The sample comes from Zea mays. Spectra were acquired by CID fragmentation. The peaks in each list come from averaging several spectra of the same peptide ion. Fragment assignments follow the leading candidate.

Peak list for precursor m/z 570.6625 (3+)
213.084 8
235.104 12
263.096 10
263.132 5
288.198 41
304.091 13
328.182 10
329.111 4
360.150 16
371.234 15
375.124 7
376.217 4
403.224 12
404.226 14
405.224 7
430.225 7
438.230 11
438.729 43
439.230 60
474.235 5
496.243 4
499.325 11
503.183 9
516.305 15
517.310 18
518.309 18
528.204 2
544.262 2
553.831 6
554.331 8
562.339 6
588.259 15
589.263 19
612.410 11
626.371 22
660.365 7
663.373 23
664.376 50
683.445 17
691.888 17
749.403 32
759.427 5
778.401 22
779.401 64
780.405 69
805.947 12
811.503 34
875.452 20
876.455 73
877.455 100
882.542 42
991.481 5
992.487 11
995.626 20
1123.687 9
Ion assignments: y_3 +PVR = 371.234, y_4 +K = 499.325, y_5 +L = 612.410, y_6 +A = 683.445, y_7 +Q = 811.503, y_8 +A = 882.542, y_9 +L = 995.626, y_10 +Q = 1123.687, y_10++ = 562.339, y_12++ +GA = 626.371, y_13++ +M = 691.888, y_14++ +D = 749.403, y_15++ +L = 805.947, b_3 +VLD = 328.182, y_10-NH3++ = 553.831, b_15-H2O++ = 759.427, internal DMG = 304.091, internal LDM = 360.150, internal DMGA = 375.124, y_10-NH3++ 13C = 554.331
Plausible peptides:
- VLDMGAQLAQALKPVR	99%
Elemental formula: C75H132N22O21S | Theoretical neutral mass: 1708.9658 Da | Matched intensity: 28% | Source protein: Oil body-associated protein 2B (OBAP2B, B6UI56) | Position in protein: 33-48